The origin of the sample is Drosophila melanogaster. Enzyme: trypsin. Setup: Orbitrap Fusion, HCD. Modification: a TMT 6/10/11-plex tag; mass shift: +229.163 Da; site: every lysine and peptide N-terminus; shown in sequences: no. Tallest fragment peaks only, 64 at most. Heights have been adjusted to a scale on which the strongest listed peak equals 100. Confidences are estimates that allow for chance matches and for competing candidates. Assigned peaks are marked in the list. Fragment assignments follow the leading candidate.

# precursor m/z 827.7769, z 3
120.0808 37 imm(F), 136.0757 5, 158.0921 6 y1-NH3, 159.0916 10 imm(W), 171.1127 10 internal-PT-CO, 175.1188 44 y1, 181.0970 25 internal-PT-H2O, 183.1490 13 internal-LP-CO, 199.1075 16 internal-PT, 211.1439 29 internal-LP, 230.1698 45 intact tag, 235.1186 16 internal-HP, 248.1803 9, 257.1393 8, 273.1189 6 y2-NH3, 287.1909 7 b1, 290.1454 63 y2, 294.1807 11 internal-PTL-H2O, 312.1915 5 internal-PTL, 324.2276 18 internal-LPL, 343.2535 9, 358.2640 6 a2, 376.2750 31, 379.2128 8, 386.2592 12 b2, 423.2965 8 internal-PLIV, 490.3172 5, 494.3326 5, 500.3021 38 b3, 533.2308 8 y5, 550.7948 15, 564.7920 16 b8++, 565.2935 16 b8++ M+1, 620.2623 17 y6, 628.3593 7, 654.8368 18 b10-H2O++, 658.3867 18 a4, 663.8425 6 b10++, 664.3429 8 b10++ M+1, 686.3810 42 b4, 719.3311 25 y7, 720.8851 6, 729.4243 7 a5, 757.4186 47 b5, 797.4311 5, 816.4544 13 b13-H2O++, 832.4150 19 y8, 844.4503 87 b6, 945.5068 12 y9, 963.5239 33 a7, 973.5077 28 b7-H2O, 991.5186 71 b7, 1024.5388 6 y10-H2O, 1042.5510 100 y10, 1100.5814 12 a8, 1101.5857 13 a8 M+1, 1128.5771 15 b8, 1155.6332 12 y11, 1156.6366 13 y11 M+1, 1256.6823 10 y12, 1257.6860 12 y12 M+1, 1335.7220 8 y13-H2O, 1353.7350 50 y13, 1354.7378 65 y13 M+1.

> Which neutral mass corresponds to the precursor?
2480.309 Da, which is the difference m/z − 1.00728 multiplied by 3.

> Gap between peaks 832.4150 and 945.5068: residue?
The step is 113.0918; leucine or isoleucine (L/I) has residue mass 113.0841 and matches it.

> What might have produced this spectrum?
{"GVNWASFHPTLPLIVSGADDR": 0.99}